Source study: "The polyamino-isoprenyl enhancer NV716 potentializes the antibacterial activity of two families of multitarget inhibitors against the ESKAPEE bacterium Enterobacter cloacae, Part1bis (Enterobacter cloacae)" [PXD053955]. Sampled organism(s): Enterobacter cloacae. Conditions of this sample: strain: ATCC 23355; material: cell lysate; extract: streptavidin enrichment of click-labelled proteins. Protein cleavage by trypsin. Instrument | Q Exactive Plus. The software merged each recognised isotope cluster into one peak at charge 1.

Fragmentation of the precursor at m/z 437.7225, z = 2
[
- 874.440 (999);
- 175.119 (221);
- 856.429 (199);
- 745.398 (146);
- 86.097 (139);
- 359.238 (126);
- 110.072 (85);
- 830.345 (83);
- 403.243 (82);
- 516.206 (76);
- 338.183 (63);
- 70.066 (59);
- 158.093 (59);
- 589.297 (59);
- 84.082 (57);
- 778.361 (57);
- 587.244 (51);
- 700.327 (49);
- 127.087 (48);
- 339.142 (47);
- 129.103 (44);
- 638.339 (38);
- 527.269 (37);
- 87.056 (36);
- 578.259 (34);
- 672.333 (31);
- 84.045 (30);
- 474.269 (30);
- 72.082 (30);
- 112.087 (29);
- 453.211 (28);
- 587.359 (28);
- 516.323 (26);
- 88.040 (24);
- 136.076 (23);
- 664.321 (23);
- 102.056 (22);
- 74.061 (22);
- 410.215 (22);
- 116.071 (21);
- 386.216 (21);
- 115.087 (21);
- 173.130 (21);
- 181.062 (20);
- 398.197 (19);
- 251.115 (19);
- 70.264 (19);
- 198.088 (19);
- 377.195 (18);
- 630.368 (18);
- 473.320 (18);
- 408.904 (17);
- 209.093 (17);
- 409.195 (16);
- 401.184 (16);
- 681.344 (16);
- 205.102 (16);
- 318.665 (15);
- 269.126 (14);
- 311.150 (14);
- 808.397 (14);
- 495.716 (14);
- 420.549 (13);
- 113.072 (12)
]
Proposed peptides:
- ERDDALR: 0.90
- ERDDAIR: 0.05
Modified residues: none
Explained intensity: 58%
Bond coverage: 6 of 6
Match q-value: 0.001
Observed mass: 873.430 Da
Specificity: one end was not made by the enzyme
Residues whose order the peaks leave open: none
Fragment annotation for the leading candidate:
mz,ion
84.045,E-H2O immonium
86.097,L/I immonium
88.040,D immonium
102.056,a1
112.087,R-NH3 immonium
158.093,y1-NH3
175.119,y1
269.126,b2-NH3
359.238,y3
401.184,b3
474.269,y4
516.206,b4
587.244,b5
589.297,y5
672.333,a6
700.327,b6
745.398,y6
874.440,prec